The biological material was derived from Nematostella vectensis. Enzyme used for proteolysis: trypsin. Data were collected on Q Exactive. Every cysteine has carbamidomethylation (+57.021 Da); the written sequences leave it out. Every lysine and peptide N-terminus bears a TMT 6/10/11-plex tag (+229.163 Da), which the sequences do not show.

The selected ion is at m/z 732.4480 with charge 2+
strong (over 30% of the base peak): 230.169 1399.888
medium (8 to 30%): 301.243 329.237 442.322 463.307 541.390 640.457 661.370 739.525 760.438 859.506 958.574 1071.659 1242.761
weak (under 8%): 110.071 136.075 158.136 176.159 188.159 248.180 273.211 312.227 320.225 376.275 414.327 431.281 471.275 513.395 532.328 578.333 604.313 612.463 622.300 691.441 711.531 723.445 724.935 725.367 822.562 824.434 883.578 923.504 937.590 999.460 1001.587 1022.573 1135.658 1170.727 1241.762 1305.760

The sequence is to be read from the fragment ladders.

Precursor: m/z 732.4480; charge: 2+; neutral mass: 1462.881 Da.

Take water plus a proton (19.018) as the start and read the y series from the C-terminus:
y1 376.275: +357.257 = K(+229.16)
y2 463.307: +87.032 = S
y3 578.333: +115.026 = D
y4 725.367: +147.034 = M(+15.99)
y5 824.434: +99.067 = V
y6 923.504: +99.070 = V
y7 1022.573: +99.069 = V
y8 1135.658: +113.085 = L/I
Final y -> MH+: 328.23 = V with the terminal +229.16

b series (read from the N-terminus; start 1.007, a proton):
b1 329.237: +328.230 = V with the terminal +229.16
b2 442.322: +113.085 = L/I
b3 541.390: +99.068 = V
b4 640.457: +99.067 = V
b5 739.525: +99.068 = V
b7 1001.587: +262.062 = possibly D + M(+15.99), or M + M
The gap from the last b ion to the whole peptide (MH+, less water) is 444.29, which corresponds to possibly K(+229.16) + S

We match the spectrum to VLVVVM[Oxidation]DSK, calculated mass 1462.883 Da. The masses do not tell L from I, so that choice is not read from the ladders.

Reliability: 0.99
Identified fragments: 376.275 is y1, 463.307 is y2, 578.333 is y3, 725.367 is y4, 824.434 is y5, 923.504 is y6, 1022.573 is y7, 1135.658 is y8, 329.237 is b1, 442.322 is b2, 541.390 is b3, 640.457 is b4, 739.525 is b5, 1001.587 is b7, 661.370 is y4-64, 760.438 is y5-64, 859.506 is y6-64, 958.574 is y7-64, 1071.659 is y8-64, 822.562 is b6-64, 937.590 is b7-64, 301.243 is a1, 414.327 is a2, 513.395 is a3, 612.463 is a4, 711.531 is a5, 723.445 is precursor-18(2+), 312.227 is internal LVV, 230.169 is intact tag